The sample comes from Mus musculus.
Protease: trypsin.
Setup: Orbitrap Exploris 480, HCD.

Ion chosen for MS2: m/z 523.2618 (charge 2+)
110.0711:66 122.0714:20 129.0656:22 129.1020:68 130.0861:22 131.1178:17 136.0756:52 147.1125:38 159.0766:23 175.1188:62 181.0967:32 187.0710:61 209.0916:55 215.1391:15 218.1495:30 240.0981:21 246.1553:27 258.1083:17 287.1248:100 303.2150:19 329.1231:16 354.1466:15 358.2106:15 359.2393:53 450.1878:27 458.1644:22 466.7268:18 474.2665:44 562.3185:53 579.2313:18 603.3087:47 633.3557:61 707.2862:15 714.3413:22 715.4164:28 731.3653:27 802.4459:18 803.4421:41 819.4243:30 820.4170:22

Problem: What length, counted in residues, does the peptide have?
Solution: The peptide is 11 residues long.

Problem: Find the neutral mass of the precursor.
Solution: First m/z − 1.00728, then × 2: 1044.509 Da.

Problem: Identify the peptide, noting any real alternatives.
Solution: EPGEAGSSIAK [99%]

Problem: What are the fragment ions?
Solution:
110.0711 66 unassigned
122.0714 20 unassigned
129.0656 22 unassigned
129.1020 68 y1-H2O
130.0861 22 y1-NH3
131.1178 17 unassigned
136.0756 52 unassigned
147.1125 38 y1
159.0766 23 unassigned
175.1188 62 unassigned
181.0967 32 unassigned
187.0710 61 unassigned
209.0916 55 b2-H2O
215.1391 15 unassigned
218.1495 30 y2
240.0981 21 int(GEA-H2O)
246.1553 27 unassigned
258.1083 17 int(GEA)
287.1248 100 unassigned
303.2150 19 unassigned
329.1231 16 unassigned
354.1466 15 unassigned
358.2106 15 unassigned
359.2393 53 unassigned
450.1878 27 unassigned
458.1644 22 unassigned
466.7268 18 unassigned
474.2665 44 unassigned
562.3185 53 y6
579.2313 18 unassigned
603.3087 47 unassigned
633.3557 61 y7
707.2862 15 unassigned
714.3413 22 unassigned
715.4164 28 unassigned
731.3653 27 unassigned
802.4459 18 unassigned
803.4421 41 unassigned
819.4243 30 y9
820.4170 22 unassigned

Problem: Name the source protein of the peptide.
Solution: Tubulin-specific chaperone D (Tbcd, Q8BYA0), residues 746 to 756.